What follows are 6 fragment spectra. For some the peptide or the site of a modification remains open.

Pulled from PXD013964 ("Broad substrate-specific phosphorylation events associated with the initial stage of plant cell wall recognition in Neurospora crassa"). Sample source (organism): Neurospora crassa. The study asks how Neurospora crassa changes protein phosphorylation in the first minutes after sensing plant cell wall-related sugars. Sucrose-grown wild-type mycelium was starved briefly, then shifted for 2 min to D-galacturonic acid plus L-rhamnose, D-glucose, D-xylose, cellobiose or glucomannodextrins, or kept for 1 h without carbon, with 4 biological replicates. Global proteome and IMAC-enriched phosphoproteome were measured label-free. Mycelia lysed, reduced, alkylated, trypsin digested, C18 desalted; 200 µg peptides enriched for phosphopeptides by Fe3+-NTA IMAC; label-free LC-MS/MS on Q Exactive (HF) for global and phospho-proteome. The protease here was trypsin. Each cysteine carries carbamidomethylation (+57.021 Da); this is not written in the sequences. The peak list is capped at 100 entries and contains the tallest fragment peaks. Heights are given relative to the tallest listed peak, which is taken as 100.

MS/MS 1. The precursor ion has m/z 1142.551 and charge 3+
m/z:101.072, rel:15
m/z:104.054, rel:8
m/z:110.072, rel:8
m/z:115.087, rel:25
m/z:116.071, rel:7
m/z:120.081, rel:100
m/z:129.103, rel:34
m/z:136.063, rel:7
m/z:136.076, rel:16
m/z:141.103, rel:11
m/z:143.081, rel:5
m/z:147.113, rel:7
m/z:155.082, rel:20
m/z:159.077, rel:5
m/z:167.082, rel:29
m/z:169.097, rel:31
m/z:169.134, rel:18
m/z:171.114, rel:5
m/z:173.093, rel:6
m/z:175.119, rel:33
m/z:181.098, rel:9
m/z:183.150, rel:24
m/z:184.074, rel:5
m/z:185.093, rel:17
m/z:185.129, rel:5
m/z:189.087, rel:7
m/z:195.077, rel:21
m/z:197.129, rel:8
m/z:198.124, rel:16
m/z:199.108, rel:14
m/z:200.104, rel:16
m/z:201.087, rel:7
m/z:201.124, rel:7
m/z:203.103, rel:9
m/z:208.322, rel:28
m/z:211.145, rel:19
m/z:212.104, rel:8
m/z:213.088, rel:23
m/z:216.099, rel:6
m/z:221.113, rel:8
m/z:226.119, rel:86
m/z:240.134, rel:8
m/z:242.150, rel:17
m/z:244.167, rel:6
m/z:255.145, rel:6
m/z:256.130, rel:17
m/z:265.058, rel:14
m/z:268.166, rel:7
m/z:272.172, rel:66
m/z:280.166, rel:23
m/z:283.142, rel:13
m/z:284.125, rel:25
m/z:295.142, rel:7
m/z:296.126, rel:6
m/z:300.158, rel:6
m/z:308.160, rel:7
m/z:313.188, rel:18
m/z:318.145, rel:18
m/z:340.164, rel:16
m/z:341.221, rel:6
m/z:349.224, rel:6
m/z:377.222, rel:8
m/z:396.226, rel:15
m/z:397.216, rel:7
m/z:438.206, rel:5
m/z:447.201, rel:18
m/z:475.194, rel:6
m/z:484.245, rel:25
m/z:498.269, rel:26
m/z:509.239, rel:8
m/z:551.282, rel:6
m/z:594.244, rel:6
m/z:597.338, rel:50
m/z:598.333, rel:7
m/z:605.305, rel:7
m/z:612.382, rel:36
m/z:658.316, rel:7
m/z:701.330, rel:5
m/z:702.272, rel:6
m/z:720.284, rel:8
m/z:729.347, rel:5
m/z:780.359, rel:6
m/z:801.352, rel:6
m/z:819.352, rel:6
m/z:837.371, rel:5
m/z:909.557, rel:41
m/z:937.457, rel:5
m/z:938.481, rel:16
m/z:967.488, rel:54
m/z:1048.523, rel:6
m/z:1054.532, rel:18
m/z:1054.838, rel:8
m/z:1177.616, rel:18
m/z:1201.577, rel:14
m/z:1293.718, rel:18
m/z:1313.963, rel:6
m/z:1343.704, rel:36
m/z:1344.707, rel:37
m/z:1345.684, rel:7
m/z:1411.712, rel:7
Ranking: {"STFTDDAVVEALKS[Phospho]PTKIPS[Phospho]PLPASDVPEPR selected as M+1": "75%", "STFTDDAVVEALKSPT[Phospho]KIPS[Phospho]PLPASDVPEPR selected as M+1": "10%"}
The fragments leave the site open.
Peak identities (top candidate): y1 at 175.119 | y2 at 272.172 | y4 at 498.269 | y5 at 597.338 | y9 at 967.488 | y9++ at 484.245 | y11 at 1177.616 | b2 at 189.087 | b8 at 837.371 | y2-NH3 at 255.145 | y13-H3PO4 at 1343.704 | b3-H2O at 318.145 | b7-H2O at 720.284 | b8-H2O at 819.352 | a3 at 308.160 | int(PAS) at 256.130 | int(VEA) at 300.158 | int(IPS[Phospho]P) at 475.194 | imm. F at 120.081 | y13-H3PO4 isotope at 1344.707

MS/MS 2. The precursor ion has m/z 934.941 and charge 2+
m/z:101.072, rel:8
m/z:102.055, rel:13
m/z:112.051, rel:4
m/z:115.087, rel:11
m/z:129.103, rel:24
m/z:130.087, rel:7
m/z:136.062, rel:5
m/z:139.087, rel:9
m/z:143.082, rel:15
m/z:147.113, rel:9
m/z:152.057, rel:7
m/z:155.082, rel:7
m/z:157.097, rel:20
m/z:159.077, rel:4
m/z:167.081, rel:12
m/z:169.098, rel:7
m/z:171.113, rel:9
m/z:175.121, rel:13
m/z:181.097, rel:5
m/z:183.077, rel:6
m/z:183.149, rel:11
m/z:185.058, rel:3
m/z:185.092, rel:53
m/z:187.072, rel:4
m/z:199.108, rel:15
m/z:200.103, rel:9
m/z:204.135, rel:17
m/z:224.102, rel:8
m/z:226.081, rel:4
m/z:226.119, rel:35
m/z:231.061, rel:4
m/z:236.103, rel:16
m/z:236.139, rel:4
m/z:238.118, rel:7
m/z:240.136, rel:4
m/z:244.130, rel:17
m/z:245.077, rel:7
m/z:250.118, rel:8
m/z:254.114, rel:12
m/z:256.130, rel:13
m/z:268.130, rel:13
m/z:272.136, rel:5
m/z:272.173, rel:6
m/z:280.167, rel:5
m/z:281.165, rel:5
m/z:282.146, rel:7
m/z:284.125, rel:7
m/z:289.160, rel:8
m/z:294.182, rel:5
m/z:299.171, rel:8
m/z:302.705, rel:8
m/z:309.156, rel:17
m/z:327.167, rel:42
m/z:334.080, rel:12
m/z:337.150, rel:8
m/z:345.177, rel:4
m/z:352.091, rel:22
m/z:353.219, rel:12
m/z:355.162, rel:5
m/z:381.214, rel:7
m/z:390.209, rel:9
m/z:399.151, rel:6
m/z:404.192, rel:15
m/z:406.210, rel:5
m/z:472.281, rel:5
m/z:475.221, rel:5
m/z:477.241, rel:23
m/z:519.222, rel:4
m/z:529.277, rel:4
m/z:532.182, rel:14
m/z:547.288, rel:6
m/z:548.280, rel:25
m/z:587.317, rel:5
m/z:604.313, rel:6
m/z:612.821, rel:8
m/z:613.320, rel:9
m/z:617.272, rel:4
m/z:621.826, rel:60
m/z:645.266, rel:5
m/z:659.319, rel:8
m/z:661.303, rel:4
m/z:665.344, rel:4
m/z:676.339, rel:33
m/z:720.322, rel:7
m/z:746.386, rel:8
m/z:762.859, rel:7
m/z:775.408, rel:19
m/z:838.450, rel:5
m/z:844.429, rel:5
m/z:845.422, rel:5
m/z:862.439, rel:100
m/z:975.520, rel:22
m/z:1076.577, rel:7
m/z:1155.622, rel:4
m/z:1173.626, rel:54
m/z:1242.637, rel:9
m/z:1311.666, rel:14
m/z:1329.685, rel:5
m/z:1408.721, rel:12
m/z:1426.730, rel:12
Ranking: {"AATTPSS[Phospho]PTISVQASTNR": "98%"}
Modified residues: phosphorylation on S7
Peak identities: y1 at 175.121 | y2 at 289.160 | y3 at 390.209 | y4 at 477.241 | y5 at 548.280 | y6 at 676.339 | y7 at 775.408 | y8 at 862.439 | y9 at 975.520 | y10 at 1076.577 | y11 at 1173.626 | y11++ at 587.317 | y14++ at 762.859 | b2 at 143.082 | b3 at 244.130 | b4 at 345.177 | y2-NH3 at 272.136 | y6-NH3 at 659.319 | y8-H2O at 844.429 | y11-H2O at 1155.622 | y12-H3PO4 at 1242.637 | y12-H3PO4++ at 621.826 | y13-H3PO4 at 1329.685 | y13-H3PO4++ at 665.344 | y14-H3PO4 at 1426.730 | b3-H2O at 226.119 | b4-H2O at 327.167 | a2 at 115.087 | int(PS-CO) at 157.097 | int(AS) at 159.077 | int(PS-H2O) at 167.081 | int(TP-CO) at 171.113 | int(TP-H2O) at 181.097 | int(PS) at 185.092 | int(TP) at 199.108 | int(QA) at 200.103 | int(VQA) at 299.171 | int(PSS[Phospho]-H2O) at 334.080 | int(PSS[Phospho]) at 352.091 | imm. Q at 101.072

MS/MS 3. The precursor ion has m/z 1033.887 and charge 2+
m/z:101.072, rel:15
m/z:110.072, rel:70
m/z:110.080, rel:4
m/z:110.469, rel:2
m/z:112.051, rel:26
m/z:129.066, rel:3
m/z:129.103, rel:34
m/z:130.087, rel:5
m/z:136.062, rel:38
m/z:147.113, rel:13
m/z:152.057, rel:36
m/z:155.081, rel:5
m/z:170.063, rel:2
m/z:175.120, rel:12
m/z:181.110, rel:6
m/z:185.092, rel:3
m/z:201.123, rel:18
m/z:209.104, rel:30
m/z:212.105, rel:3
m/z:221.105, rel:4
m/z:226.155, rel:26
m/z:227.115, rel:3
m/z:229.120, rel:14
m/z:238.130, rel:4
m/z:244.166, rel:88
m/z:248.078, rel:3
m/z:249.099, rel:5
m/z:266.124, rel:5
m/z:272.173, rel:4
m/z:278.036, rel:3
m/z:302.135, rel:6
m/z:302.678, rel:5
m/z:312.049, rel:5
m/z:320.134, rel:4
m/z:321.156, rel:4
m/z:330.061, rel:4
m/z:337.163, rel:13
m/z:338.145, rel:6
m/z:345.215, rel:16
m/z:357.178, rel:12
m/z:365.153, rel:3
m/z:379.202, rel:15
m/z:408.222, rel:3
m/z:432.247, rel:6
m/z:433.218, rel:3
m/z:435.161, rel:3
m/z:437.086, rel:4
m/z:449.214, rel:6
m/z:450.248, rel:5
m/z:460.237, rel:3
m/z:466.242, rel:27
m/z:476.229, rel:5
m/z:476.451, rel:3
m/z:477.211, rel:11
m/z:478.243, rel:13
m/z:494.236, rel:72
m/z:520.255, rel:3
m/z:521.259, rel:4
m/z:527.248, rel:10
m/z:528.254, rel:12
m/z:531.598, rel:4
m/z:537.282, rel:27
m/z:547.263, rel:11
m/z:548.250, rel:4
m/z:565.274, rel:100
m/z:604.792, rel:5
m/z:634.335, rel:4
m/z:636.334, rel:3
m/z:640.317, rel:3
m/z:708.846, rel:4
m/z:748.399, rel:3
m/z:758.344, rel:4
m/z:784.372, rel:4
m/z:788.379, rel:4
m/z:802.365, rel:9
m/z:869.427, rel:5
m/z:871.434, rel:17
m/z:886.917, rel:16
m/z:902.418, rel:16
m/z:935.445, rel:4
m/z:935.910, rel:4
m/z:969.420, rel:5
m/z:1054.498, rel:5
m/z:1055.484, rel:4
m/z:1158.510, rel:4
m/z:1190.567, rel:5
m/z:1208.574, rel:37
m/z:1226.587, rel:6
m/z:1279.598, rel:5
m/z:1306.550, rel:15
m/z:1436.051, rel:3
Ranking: {"DIQHAPGS[Phospho]NPS[Phospho]S[Phospho]GFSTPK": "90%"}
Modified residues: phosphorylation on S8, phosphorylation on S11 and phosphorylation on S12
Peak identities: y1 at 147.113 | y2 at 244.166 | y3 at 345.215 | y4 at 432.247 | y6 at 636.334 | b2 at 229.120 | b3 at 357.178 | b4 at 494.236 | b5 at 565.274 | y1-H2O at 129.103 | y1-NH3 at 130.087 | y2-H2O at 226.155 | b4-H2O at 476.229 | b4-NH3 at 477.211 | b5-H2O at 547.263 | b5-NH3 at 548.250 | b9-H3PO4 at 902.418 | a2 at 201.123 | a4 at 466.242 | a5 at 537.282 | int(PG) at 155.081 | int(HA-CO) at 181.110 | int(HA) at 209.104 | int(NP) at 212.105 | int(QH-CO) at 238.130 | int(QH) at 266.124 | int(QHA) at 337.163 | int(IQHA) at 450.248 | imm. Q at 101.072 | imm. H at 110.072

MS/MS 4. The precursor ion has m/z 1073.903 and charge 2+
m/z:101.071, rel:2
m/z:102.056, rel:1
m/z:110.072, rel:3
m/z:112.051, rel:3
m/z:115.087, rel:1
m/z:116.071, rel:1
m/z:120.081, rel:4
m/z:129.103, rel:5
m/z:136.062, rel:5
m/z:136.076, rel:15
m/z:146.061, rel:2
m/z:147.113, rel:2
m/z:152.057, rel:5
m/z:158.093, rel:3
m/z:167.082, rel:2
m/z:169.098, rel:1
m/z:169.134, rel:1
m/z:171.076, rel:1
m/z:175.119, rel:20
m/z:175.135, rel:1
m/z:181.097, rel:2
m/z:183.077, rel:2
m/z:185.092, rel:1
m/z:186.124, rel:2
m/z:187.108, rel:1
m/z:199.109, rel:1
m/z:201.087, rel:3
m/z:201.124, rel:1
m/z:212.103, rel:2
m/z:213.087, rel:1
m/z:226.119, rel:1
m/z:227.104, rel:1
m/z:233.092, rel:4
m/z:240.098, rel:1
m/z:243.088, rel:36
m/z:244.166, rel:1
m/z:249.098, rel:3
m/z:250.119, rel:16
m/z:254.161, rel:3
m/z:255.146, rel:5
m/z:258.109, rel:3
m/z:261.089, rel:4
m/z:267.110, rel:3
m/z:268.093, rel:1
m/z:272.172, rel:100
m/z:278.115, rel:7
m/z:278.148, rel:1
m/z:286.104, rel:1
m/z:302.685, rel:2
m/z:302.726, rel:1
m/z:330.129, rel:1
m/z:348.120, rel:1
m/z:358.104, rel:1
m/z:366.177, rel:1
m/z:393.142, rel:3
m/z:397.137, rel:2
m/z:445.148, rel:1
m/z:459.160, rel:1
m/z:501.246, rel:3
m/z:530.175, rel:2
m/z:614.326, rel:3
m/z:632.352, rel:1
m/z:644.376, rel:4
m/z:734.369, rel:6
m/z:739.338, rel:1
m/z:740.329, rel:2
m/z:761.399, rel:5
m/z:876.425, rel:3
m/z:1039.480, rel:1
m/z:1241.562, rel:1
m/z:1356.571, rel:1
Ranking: {"NYDS[Phospho]TEDSDYDFINDPR selected as M+1": "50%", "NYDST[Phospho]EDSDYDFINDPR selected as M+1": "45%"}
The fragments leave the site open.
Peak identities (top candidate): y1 at 175.119 | y2 at 272.172 | y4 at 501.246 | y5 at 614.326 | y6 at 761.399 | y7 at 876.425 | y8 at 1039.480 | y10 at 1241.562 | y11 at 1356.571 | b2 at 278.115 | b3 at 393.142 | y1-NH3 at 158.093 | y2-H2O at 254.161 | y2-NH3 at 255.146 | b2-NH3 at 261.089 | a2 at 250.119 | int(DP-CO) at 185.092 | int(DP) at 213.087 | imm. E at 102.056 | imm. F at 120.081 | imm. Y at 136.076

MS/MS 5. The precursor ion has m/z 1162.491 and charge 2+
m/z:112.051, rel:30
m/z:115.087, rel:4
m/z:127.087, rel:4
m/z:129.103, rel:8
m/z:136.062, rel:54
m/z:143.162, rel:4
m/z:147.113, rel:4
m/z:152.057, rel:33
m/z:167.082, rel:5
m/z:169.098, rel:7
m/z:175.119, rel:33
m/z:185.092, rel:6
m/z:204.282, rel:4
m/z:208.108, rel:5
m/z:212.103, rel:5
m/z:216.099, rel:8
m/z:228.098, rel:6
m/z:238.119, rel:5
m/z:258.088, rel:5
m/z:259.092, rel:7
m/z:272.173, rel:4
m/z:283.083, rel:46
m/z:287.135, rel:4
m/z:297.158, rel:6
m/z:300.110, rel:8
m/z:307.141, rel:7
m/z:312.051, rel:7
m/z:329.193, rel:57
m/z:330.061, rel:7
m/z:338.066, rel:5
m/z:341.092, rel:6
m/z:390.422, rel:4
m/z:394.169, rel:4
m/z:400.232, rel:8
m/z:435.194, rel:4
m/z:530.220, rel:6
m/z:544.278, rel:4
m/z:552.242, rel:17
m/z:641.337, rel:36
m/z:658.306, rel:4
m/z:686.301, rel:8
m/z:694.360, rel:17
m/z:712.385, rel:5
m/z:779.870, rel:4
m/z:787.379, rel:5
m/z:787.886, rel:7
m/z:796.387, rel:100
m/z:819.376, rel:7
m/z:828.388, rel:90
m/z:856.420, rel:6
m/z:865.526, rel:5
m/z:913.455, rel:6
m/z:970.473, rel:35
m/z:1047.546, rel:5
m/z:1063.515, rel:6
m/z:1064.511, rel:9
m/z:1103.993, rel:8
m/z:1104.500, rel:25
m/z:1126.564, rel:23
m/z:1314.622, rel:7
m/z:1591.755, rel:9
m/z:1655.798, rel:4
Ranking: {"SSASS[Phospho]PAPPM[Oxidation]GMGVGGGSAPNTPGR selected as M+1": "40%", "S[Phospho]SASSPAPPM[Oxidation]GMGVGGGSAPNTPGR selected as M+1": "35%", "SSAS[Phospho]SPAPPM[Oxidation]GMGVGGGSAPNTPGR selected as M+1": "20%"}
The fragments leave the site open.
Peak identities (top candidate): y1 at 175.119 | y3 at 329.193 | y5 at 544.278 | y6 at 641.337 | y7 at 712.385 | y9 at 856.420 | y10 at 913.455 | y11 at 970.473 | y13 at 1126.564 | y15 at 1314.622 | y17++ at 779.870 | y18++ at 828.388 | y7-H2O at 694.360 | y18-CH4SO++ at 796.387 | y18-H2O++ at 819.376 | b3-H2O at 228.098 | int(GSA) at 216.099

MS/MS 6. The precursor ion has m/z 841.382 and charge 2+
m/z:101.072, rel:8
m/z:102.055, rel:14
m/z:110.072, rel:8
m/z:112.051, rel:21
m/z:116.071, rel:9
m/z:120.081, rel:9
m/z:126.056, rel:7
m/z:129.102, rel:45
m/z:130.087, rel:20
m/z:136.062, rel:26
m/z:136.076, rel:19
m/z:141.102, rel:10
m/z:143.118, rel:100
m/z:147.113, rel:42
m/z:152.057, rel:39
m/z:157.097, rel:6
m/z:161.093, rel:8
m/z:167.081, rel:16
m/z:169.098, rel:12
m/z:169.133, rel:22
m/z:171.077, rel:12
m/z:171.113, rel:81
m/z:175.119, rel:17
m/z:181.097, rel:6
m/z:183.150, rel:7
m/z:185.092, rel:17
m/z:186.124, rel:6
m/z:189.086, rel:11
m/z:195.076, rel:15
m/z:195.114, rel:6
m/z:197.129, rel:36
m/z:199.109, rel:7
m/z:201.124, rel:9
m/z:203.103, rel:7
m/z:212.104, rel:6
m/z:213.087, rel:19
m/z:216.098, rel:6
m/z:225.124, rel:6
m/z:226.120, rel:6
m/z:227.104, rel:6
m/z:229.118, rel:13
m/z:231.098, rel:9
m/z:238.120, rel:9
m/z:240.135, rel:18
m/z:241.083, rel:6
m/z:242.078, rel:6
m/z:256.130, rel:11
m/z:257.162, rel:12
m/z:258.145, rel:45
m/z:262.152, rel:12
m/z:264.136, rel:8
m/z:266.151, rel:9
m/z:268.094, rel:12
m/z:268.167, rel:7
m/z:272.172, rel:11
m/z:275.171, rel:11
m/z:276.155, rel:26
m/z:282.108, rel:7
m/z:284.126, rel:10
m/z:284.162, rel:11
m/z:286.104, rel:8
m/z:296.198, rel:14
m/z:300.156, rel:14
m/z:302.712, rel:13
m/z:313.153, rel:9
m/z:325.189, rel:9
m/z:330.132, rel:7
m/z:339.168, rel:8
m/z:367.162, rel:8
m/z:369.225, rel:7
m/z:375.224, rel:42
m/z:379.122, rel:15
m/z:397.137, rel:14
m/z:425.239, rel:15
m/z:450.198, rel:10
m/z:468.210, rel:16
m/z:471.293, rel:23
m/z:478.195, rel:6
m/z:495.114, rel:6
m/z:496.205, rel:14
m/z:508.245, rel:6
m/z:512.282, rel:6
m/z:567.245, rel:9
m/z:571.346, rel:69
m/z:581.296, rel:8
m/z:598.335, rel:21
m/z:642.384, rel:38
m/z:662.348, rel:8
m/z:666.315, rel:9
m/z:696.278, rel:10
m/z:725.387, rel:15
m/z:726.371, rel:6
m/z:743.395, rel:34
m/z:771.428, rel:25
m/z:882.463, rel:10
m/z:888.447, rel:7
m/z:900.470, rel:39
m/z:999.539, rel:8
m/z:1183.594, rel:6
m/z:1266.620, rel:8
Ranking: {"AVETS[Phospho]DVEEAPVVEK": "65%", "AVET[Phospho]SDVEEAPVVEK": "35%"}
The fragments leave the site open.
Peak identities (top candidate): y1 at 147.113 | y2 at 276.155 | y3 at 375.224 | y5 at 571.346 | y6 at 642.384 | y7 at 771.428 | y8 at 900.470 | y9 at 999.539 | b2 at 171.113 | b3 at 300.156 | y1-H2O at 129.102 | y1-NH3 at 130.087 | y2-H2O at 258.145 | y8-H2O at 882.463 | y11-H3PO4 at 1183.594 | a2 at 143.118 | int(APV) at 268.167 | int(PVV) at 296.198 | int(EEA) at 330.132 | int(PVVE) at 425.239 | imm. E at 102.055